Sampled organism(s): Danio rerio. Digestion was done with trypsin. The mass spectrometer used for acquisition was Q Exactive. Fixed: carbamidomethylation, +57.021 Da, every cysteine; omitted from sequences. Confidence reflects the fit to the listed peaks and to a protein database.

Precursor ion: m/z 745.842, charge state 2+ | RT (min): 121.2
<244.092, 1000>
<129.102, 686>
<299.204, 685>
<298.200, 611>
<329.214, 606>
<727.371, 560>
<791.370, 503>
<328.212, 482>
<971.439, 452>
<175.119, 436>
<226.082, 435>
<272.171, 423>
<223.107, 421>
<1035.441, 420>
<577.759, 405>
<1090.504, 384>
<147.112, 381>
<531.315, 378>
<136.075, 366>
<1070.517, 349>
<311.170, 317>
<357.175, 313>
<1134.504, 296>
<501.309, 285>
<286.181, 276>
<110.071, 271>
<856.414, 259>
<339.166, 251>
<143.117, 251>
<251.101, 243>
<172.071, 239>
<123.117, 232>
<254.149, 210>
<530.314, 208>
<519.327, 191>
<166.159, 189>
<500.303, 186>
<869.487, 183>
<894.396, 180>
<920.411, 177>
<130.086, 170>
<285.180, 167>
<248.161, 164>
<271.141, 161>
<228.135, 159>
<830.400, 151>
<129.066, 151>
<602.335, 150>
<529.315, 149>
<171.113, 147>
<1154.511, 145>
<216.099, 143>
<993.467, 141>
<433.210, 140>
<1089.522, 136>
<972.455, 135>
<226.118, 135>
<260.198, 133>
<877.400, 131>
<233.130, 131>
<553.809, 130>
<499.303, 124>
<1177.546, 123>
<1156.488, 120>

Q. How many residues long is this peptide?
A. 13 residues in total.

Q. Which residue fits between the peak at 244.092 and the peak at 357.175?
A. The interval measures 113.083 and matches leucine or isoleucine (L/I), residue mass 113.084.

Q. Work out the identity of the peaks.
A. 175.12 y1 | 216.10 a2 | 226.08 b2-H2O | 244.09 b2 | 339.17 b3-H2O | 357.18 b3 | 727.37 y7-CH4SO | 791.37 y7 | 856.41 y8-CH4SO | 920.41 y8 | 971.44 y9-CH4SO | 1035.44 y9 | 1134.50 y10

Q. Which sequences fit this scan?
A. ENIVDEPVDM[Oxidation]SAR
How sure: 99%

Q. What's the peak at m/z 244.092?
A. m/z 244.092 is b2: the first 2 residues (EN), charge 1+.

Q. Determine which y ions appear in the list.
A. y1, y7, y8, y9 and y10.

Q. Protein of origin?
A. Transcriptional repressor p66-beta (gatad2b, A0A8M1N9R4), residues 104 to 116.

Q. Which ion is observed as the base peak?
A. Ion: b2. m/z: 244.092. Corresponds to the first 2 residues (EN), charge 1+.